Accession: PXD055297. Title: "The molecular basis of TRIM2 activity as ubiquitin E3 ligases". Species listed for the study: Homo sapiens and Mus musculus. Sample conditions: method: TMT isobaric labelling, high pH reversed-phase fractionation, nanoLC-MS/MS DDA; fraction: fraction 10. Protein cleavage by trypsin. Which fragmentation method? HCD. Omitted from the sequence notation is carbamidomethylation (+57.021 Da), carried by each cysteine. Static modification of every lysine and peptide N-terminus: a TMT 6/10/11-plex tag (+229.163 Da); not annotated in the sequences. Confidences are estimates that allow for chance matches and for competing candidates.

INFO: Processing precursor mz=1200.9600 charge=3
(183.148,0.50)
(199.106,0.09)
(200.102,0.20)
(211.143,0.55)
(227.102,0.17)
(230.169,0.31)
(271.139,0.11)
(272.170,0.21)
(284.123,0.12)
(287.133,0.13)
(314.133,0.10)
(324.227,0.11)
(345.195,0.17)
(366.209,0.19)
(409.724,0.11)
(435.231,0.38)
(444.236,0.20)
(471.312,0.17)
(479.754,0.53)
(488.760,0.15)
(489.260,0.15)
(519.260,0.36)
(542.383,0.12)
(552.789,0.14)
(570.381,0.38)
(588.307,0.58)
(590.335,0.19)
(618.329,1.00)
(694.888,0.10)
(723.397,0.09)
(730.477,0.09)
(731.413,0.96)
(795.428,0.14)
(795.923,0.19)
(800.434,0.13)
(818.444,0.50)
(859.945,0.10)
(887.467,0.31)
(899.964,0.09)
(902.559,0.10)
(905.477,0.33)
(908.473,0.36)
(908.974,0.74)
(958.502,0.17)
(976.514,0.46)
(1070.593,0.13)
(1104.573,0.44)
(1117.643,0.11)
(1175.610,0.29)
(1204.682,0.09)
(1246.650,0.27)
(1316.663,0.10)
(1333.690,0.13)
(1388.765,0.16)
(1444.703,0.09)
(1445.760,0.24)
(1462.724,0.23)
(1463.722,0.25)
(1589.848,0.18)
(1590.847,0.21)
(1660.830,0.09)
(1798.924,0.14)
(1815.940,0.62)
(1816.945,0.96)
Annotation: 618.329 -> b4 | 1816.945 -> y16 isotope | 731.413 -> b5 | 908.974 -> y16++ isotope | 1815.940 -> y16 | 211.143 -> int(PL) | 818.444 -> b6 | 183.148 -> int(PL-CO) | 976.514 -> b8 | 1104.573 -> b9 | 908.473 -> y16++ | 519.260 -> b3 | 905.477 -> b7 | 887.467 -> b7-H2O | 230.169 -> cleaved tag | 1175.610 -> b10 | 1246.650 -> b11 | 1463.722 -> b13 isotope | 1462.724 -> b13 | 272.170 -> y2 | 1590.847 -> y14 isotope | 200.102 -> int(AQ) | 590.335 -> a4 | 795.923 -> y14++ isotope | 1589.848 -> y14 | 227.102 -> int(EP) | 345.195 -> b1 | 958.502 -> b8-H2O | 1388.765 -> y11 | 795.428 -> y14++ | 1798.924 -> y16-NH3 | 800.434 -> b6-H2O | 287.133 -> int(SAQ) | 1333.690 -> b12 | 284.123 -> int(PEG) | 324.227 -> int(PLL) | 271.139 -> int(AQA) | 1117.643 -> y8 | 314.133 -> int(SEP) | 859.945 -> y15++ | 902.559 -> y6 | 1316.663 -> b12-NH3 | 694.888 -> y11++ | 199.106 -> int(EP-CO) | 899.964 -> y16-NH3++ | 1444.703 -> b13-H2O | 723.397 -> y12++ | 1204.682 -> y9 | 730.477 -> y4
Assignment: DSSVLSSAQAASEPLLPEGSGPSSSQTATKPR 0.99
Mods: only the fixed ones | Cleavages seen: 22 of 31 | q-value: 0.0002 | From protein: Zinc finger CCCH domain-containing protein 11A (Zc3h11a, Q6NZF1) | Residues: 706-737 | Organism: Mus musculus | Measured neutral mass: 3599.858 Da | Stretches of unproven order: P14-L16, G19-S20, P22-S23, S25-Q26, T27-A28, T29-K30, P31-R32